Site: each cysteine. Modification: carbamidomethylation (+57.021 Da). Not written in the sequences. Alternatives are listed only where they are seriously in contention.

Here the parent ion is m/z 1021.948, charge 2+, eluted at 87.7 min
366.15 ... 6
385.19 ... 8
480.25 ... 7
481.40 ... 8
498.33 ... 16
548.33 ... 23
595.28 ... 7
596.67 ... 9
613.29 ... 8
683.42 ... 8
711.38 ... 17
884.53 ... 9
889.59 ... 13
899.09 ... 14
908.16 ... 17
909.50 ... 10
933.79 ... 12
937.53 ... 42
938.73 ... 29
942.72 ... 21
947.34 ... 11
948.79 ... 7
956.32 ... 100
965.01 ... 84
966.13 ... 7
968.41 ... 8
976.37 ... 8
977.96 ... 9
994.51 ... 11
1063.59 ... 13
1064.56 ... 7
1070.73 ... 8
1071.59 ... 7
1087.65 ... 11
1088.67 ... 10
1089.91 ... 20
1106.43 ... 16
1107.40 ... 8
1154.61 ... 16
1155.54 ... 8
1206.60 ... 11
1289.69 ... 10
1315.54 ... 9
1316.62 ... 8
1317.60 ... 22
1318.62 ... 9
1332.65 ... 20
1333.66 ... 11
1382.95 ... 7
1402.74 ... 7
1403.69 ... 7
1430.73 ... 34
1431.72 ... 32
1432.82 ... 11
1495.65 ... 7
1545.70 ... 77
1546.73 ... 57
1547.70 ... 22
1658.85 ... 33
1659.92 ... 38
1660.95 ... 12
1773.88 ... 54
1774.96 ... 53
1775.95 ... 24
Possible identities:
1. DIYRYPEGCYLDIDHN [confident]
Chemical formula: C90H127N23O30S
Monoisotopic mass: 2041.8840 Da
Cleavages seen: 12 of 15
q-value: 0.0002
Source protein: NAD-dependent malic enzyme (mae2, P40375)
Taxon: Schizosaccharomyces pombe
Precursor neutral mass: 2041.881 Da
Interpreted peaks:
| m/z | ion |
|---|---|
| 956.32 | b15++ |
| 1545.70 | b12 |
| 1546.73 | b12 13C |
| 1773.88 | b14 |
| 1774.96 | b14 13C |
| 937.53 | b7 |
| 1659.92 | b13 13C |
| 1430.73 | b11 |
| 1658.85 | b13 |
| 1431.72 | b11 13C |
| 548.33 | b4 |
| 1317.60 | b10 |
| 1332.65 | y11 |
| 908.16 | y14++ |
| 711.38 | b5 |
| 1154.61 | b9 |
| 1106.43 | y9 |
| 498.33 | y4 |
| 899.09 | y14-H2O++ |
| 889.59 | y7 |
| 994.51 | b8 |
| 1333.66 | y11 13C |
| 1289.69 | a10 |
| 909.50 | a7 |
| 1315.54 | y11-NH3 |
| 1318.62 | b10 13C |
| 1316.62 | y11-NH3 13C |
| 683.42 | a5 |
| 385.19 | y3 |
| 613.29 | y5 |
| 1155.54 | b9 13C |
| 1107.40 | y9 13C |
| 480.25 | y4-H2O |
| 595.28 | y5-H2O |
| 1495.65 | y12 |
| 1402.74 | a11 |

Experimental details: Sample source (organism): Schizosaccharomyces pombe OY26. Conditions of this sample: strain: oy26; material: whole cell lysate; extract: in-gel digest with AspN. The proteins were cleaved with Asp-N. The peptide ions were fragmented by CID; the mass spectrometer was LTQ Orbitrap Elite. Low-resolution MS/MS; allow 0.5 m/z on fragment masses.